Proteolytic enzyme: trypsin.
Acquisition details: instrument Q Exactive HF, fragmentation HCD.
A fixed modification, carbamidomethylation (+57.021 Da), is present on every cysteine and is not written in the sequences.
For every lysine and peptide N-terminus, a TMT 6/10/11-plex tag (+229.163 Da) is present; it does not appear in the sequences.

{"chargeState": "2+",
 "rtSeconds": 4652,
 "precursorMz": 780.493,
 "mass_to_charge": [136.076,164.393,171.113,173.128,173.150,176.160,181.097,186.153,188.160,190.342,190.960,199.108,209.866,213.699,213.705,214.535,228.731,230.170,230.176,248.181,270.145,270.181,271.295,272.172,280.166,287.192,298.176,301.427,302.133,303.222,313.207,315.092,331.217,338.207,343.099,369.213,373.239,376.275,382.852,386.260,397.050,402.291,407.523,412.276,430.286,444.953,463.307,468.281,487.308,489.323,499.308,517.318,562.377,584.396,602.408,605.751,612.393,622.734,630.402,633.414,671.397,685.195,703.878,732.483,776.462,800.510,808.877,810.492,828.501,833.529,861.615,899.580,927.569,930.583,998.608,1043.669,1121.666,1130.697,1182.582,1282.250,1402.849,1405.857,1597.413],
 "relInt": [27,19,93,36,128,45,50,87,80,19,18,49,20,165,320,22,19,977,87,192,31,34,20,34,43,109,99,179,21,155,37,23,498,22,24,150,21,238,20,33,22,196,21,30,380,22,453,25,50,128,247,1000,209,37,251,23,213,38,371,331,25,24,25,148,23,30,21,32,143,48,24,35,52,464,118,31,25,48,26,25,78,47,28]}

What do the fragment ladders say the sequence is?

Precursor m/z 780.493, charge 2+, neutral mass 1558.971 Da.

y ladder from the C-terminus, baseline water + proton = 19.018:
y1 376.275: +357.257 = K(+229.16)
y2 463.307: +87.032 = S
y3 562.377: +99.070 = V
y4 633.414: +71.037 = A
y5 732.483: +99.069 = V
y6 833.529: +101.046 = T
y7 930.583: +97.054 = P
y8 1043.669: +113.086 = L/I
y9 1130.697: +87.028 = S
Beyond the last y ion, up to the whole peptide (MH+): 429.28 = a gap that could be L/I + S, or T + V, after taking off the terminal +229.16

For the b series, read from the N-terminus and start from a proton (1.007):
b1 331.217: +330.210 = T with the terminal +229.16
b2 430.286: +99.069 = V
b3 517.318: +87.032 = S
b4 630.402: +113.084 = L/I
b6 828.501: +198.099 = a gap that could be P + T
b7 927.569: +99.068 = V
b8 998.608: +71.039 = A
The whole peptide (MH+ - H2O) lies 543.36 above the last b ion, matching a gap that this step does not resolve

Peptide matched to the spectrum: TVSLPTVAVSK, computed mass 1558.970 Da. These steps cannot tell L from I.

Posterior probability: 99%
Annotated peaks: y1 (376.275); y2 (463.307); y3 (562.377); y4 (633.414); y5 (732.483); y6 (833.529); y7 (930.583); y8 (1043.669); y9 (1130.697); b1 (331.217); b2 (430.286); b3 (517.318); b4 (630.402); b6 (828.501); b7 (927.569); b8 (998.608); b2-18 (412.276); b3-18 (499.308); b4-18 (612.393); b6-18 (810.492); a1 (303.222); a2 (402.291); a3 (489.323); a4 (602.408); a6 (800.510); a7 (899.580); int(VA) (171.113); int(PT-18) (181.097); int(PT) (199.108); int(VAV) (270.181); int(SLP-18) (280.166); int(SLP) (298.176); int(PTVA) (369.213); int(PTVAV) (468.281); cleaved tag (230.170)